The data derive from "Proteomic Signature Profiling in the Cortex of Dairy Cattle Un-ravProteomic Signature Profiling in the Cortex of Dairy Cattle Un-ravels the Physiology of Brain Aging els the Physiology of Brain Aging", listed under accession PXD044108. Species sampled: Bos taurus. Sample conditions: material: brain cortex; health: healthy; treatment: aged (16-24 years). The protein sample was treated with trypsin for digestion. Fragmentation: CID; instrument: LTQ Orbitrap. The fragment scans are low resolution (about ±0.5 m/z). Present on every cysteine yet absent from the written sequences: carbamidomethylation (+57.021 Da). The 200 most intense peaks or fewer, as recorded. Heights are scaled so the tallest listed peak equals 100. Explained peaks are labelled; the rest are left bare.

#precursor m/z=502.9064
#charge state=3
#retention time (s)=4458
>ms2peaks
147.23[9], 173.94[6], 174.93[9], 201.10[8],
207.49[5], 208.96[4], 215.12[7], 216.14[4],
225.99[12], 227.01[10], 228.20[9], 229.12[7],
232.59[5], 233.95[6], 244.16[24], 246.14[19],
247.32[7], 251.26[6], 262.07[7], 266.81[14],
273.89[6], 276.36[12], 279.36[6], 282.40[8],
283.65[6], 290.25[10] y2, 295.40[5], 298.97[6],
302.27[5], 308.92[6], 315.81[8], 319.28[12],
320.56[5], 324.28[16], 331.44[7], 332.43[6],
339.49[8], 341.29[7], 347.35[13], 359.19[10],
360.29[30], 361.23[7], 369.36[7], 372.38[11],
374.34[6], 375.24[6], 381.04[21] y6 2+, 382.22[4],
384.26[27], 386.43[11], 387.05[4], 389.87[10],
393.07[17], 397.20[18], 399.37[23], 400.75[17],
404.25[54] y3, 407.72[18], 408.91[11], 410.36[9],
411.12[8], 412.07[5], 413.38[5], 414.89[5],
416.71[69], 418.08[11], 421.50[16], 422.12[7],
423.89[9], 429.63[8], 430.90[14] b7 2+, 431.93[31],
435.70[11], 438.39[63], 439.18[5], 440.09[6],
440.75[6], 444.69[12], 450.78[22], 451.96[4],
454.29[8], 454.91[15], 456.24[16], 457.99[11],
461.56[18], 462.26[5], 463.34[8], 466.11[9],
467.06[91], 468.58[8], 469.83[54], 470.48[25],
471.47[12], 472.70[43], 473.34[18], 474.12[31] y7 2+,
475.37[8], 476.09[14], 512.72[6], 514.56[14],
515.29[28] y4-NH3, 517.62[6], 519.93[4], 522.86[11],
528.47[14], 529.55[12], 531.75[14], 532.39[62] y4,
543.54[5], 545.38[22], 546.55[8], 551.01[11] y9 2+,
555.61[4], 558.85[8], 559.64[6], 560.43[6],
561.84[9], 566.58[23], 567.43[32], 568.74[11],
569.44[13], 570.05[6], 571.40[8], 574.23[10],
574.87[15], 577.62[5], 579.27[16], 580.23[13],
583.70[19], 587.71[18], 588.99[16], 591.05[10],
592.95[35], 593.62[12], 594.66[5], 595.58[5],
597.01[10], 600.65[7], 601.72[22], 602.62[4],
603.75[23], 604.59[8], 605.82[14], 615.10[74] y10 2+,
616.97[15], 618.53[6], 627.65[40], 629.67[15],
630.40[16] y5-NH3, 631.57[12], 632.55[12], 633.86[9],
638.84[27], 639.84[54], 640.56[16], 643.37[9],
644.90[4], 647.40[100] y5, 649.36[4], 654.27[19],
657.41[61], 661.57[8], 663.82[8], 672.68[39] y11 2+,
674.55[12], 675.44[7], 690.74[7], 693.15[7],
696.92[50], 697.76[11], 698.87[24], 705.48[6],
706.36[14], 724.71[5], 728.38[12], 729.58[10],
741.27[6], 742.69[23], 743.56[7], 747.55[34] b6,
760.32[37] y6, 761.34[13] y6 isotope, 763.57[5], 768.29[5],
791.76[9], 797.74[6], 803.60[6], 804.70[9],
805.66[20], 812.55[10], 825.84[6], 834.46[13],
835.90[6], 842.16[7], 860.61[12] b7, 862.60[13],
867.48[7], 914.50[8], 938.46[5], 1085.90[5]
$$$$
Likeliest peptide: YDKGPWLDQNDR, probability 99%
Molecular formula: C66H95N19O22; Precursor error: +4.9 ppm; Explained intensity: 19%; Bonds covered: 9 of 11; From protein: NADH dehydrogenase [ubiquinone] 1 alpha subcomplex subunit 10, mitochondrial (NDUFA10, P34942); Species: Bos taurus